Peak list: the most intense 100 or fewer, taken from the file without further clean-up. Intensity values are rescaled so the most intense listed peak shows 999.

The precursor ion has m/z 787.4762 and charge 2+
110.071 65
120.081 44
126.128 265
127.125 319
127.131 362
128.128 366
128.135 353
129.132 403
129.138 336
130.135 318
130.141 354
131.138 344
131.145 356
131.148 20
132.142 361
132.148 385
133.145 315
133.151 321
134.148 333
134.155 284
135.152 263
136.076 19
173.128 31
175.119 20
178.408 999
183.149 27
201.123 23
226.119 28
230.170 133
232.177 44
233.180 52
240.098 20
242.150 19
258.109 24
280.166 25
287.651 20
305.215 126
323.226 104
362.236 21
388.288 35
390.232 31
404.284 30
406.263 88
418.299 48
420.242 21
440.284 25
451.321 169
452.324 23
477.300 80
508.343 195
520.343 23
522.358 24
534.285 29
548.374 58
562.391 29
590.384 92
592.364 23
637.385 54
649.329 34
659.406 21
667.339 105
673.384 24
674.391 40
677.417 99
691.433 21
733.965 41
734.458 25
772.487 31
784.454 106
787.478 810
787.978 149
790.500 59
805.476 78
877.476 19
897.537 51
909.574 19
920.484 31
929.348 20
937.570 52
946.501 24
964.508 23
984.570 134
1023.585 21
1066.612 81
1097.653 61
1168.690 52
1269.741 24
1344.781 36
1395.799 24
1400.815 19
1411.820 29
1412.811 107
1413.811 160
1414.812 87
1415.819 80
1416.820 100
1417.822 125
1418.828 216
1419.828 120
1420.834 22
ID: [+304.2071]-TAISLFEGK[+304.2071] (0.99)
Monoisotopic mass: 1572.9372 Da
Precursor error: +0.4 ppm
Intensity explained: 70%
Backbone bonds with an ion: 8 of 8
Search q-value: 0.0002
Measured neutral mass: 1572.938 Da
Stretches of unproven order: none
Peak assignments: 120.081 (F immonium); 126.128 (tag reporter); 127.125 (tag reporter); 127.131 (tag reporter); 128.128 (tag reporter); 128.135 (tag reporter); 129.132 (tag reporter); 129.138 (tag reporter); 130.135 (tag reporter); 130.141 (tag reporter); 131.138 (tag reporter); 131.145 (tag reporter); 131.148 (tag reporter); 132.142 (tag reporter); 132.148 (tag reporter); 133.145 (tag reporter); 133.151 (tag reporter); 134.148 (tag reporter); 134.155 (tag reporter); 135.152 (tag reporter); 305.215 (tag ion); 406.263 (b1+); 451.321 (y1+); 452.324 (y1+ iso1); 477.300 (b2+); 508.343 (y2+); 562.391 (a3+); 590.384 (b3+); 637.385 (y3+); 659.406 (b4-H2O+); 677.417 (b4+); 772.487 (b5-H2O+); 784.454 (y4+); 787.478 (prec++); 787.978 (prec++ iso1); 790.500 (b5+); 897.537 (y5+); 909.574 (a6+); 937.570 (b6+); 984.570 (y6+); 1066.612 (b7+); 1097.653 (y7+); 1168.690 (y8+)

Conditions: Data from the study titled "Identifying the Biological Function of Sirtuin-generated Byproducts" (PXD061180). The sample material stems from Homo sapiens. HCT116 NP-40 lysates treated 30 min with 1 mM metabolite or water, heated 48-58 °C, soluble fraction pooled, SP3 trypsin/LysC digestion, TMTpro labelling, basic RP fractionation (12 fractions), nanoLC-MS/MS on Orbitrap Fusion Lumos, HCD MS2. Enzyme used for proteolysis: trypsin. How were the spectra acquired? On Orbitrap Fusion Lumos, using HCD.